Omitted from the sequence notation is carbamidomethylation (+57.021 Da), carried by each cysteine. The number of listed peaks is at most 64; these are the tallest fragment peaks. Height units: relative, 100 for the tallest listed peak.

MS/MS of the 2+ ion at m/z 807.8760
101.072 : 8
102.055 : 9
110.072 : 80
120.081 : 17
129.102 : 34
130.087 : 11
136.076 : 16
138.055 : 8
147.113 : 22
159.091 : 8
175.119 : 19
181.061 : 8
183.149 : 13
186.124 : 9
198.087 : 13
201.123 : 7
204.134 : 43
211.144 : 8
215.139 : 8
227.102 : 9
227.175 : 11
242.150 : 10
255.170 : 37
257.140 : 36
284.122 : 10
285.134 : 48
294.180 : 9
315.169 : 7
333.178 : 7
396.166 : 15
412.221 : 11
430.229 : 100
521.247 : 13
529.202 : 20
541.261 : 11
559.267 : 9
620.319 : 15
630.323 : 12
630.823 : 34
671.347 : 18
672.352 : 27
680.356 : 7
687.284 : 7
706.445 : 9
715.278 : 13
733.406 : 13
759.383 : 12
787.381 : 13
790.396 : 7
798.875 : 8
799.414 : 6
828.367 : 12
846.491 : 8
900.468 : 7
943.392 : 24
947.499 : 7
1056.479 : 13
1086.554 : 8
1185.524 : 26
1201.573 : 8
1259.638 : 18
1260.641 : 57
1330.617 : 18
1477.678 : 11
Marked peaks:
  147.113 y1
  204.134 y2
  333.178 y3
  430.229 y4
  559.267 y5
  672.352 y6
  787.381 y7
  900.468 y8
  1086.554 y9
  1201.573 y10
  1330.617 y11
  1477.678 y12
  285.134 b2
  529.202 b4
  715.278 b5
  828.367 b6
  943.392 b7
  1056.479 b8
  1185.524 b9
  129.102 y1-18
  130.087 y1-17
  186.124 y2-18
  315.169 y3-18
  412.221 y4-18
  541.261 y5-18
  396.166 b3-18
  257.140 a2
  687.284 a5
  798.875 p-18^2
  227.102 internal EP
  284.122 internal PEG
  102.055 immonium E
  110.072 immonium H
  120.081 immonium F
  159.091 immonium W
Candidates, best first:
- HFEDWIDLEPEGK (0.99)
Theoretical neutral mass: 1613.7362 Da
Cleavages seen: 12 of 12
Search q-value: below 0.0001
Source protein: Protein kinase C epsilon type (Prkce, P16054)
Residues: 112-124
Order not fixed by the main ion series: none

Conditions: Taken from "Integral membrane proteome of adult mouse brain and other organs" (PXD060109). Sample origin: Mus musculus. Experimental condition: genotype: wild type; material: forebrain; extract: integral membrane fraction (carbonate-extracted); time: adult. The peptides come from proteins digested with trypsin.